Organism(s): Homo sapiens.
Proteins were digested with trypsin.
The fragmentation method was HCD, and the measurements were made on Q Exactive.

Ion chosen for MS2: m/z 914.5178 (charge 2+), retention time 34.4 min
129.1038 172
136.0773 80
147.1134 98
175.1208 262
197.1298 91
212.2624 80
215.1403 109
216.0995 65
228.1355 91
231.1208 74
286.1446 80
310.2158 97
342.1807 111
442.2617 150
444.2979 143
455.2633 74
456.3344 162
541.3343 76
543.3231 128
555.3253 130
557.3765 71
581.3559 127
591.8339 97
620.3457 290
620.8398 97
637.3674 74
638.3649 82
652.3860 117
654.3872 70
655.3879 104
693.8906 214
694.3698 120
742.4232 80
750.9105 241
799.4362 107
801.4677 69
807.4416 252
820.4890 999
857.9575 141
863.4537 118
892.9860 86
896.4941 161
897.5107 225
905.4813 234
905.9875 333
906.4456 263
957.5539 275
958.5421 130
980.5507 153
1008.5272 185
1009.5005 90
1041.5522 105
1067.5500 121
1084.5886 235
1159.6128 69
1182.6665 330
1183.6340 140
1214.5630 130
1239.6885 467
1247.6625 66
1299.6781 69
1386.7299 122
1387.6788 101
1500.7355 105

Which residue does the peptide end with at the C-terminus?
It is arginine (R).

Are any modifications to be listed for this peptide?
No, nothing to report.

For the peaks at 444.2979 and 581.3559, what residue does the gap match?
The step is 137.0580; histidine (H) has residue mass 137.0589 and matches it.

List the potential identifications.
  ITLNFGPQHPAAHGVLR (99%)

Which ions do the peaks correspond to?
mz,ion
175.1208,y1+
444.2979,y4+
581.3559,y5+
652.3860,y6+
820.4890,y8+
957.5539,y9+
1182.6665,y11+
591.8339,y11++
1239.6885,y12+
620.3457,y12++
1386.7299,y13+
693.8906,y13++
750.9105,y14++
807.4416,y15++
857.9575,y16++
215.1403,b2+
442.2617,b4+
1008.5272,b9+
1247.6625,b12+
197.1298,b2-H2O+
310.2158,b3-H2O+
1159.6128,b11-NH3+
905.4813,p-H2O++
905.9875,p-NH3++
228.1355,int. LN

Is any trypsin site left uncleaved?
Zero.